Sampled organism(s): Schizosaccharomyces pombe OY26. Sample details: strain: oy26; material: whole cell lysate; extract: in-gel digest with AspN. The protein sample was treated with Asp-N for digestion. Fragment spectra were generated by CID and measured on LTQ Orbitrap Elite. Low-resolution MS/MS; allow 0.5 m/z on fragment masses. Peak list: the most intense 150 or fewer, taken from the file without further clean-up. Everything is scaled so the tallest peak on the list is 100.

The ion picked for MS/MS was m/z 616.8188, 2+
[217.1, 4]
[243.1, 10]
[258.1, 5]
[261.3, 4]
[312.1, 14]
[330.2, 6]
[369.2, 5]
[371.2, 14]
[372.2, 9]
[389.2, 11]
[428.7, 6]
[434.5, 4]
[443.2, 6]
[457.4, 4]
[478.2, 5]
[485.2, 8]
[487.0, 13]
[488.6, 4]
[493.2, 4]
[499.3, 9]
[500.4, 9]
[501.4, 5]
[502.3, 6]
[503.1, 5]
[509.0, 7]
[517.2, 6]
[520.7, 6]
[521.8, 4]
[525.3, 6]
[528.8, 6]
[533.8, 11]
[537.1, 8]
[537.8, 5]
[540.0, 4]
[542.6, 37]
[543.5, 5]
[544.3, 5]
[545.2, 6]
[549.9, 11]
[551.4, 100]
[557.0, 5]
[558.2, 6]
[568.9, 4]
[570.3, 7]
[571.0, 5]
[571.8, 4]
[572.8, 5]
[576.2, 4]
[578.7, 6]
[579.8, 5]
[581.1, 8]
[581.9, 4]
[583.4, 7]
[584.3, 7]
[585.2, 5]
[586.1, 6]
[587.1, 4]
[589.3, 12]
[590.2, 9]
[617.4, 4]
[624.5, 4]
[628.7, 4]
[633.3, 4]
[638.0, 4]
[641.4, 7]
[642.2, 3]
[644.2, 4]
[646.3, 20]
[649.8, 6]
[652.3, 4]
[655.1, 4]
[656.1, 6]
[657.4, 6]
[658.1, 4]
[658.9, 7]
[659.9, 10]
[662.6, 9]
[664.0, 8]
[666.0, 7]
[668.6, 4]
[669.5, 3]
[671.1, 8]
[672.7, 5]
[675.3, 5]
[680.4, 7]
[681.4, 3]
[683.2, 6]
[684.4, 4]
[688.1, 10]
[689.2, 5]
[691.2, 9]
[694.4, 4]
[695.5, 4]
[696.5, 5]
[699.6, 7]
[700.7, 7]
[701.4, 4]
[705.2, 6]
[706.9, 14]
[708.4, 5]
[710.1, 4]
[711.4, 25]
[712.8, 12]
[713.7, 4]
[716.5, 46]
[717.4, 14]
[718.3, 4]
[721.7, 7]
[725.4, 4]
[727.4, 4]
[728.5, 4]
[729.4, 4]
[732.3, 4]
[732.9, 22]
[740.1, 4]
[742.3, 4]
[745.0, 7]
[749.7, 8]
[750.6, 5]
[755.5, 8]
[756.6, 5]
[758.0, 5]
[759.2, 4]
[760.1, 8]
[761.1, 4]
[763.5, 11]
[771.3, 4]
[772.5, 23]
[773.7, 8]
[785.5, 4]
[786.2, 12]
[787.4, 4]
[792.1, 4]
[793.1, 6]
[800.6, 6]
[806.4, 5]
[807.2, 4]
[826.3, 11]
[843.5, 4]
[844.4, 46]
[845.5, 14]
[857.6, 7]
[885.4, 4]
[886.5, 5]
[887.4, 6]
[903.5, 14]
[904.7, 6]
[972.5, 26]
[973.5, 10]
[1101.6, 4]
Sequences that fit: {"DTIMRVQQEL": "99%"}
Modifications: none
Molecular formula: C51H89N15O18S
Monoisotopic mass: 1231.6231 Da
Precursor error: -0.0 ppm
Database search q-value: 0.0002
Neutral mass: 1231.623 Da
Residues whose order the peaks leave open: D1-T2, R5-V6
Assigned peaks: b2 217.1, y2-H2O 243.1, b3-H2O 312.1, b3 330.2, y3-H2O 371.2, y3 389.2, b4-H2O 443.2, b8(2+) 487.0, y4-H2O 499.3, y4 517.2, b9(2+) 551.4, a5 589.3, b6 716.5, b6+i 717.4, y6 772.5, y6+i 773.7, b7 844.4, b7+i 845.5, y7-H2O 885.4, y7-NH3 886.5, y7 903.5, b8 972.5, b8+i 973.5, b9 1101.6